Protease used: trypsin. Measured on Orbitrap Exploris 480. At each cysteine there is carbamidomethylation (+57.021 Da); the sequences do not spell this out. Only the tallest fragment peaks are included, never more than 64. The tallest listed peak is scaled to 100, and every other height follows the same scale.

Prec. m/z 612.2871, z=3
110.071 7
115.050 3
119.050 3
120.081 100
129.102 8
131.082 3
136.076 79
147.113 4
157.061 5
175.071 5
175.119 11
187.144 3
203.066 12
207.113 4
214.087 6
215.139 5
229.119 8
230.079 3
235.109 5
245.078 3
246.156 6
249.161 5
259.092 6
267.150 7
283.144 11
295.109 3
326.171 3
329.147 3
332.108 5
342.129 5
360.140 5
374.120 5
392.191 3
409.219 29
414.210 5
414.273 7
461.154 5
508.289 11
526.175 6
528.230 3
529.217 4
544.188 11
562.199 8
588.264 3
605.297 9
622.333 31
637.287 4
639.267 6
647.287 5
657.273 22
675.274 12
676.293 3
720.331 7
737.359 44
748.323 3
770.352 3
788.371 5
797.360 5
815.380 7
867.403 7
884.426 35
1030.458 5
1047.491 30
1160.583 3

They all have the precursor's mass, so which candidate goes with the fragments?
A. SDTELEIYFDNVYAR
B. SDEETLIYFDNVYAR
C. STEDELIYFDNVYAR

Option B. In terms of matched b and y ions, the counts are 12 for A, 15 for B and 12 for C.

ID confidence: near certain
Fragment matches: imm(F) at 120.081, imm(Y) at 136.076, y6 at 737.359, y7 at 884.426, y5 at 622.333, y8 at 1047.491, y3 at 409.219, b6-H2O at 657.273, b2 at 203.066, b6 at 675.274, y1 at 175.119, y4 at 508.289, b5-H2O at 544.188, y5-NH3 at 605.297, b5 at 562.199, y6-NH3 at 720.331, y7-NH3 at 867.403, y2 at 246.156, internal-EE at 259.092, internal-TL at 215.139, b3 at 332.108, internal-YA at 235.109, a2 at 175.071, internal-EET-H2O at 342.129, a6 at 647.287, internal-DEE at 374.120, internal-EET at 360.140, y8-NH3 at 1030.458, b7 at 788.371, b4 at 461.154, internal-YA-CO at 207.113, internal-DE at 245.078, b7-H2O at 770.352, internal-DN at 230.079, y3-NH3 at 392.191, internal-TL-CO at 187.144, internal-DNV at 329.147, y9 at 1160.583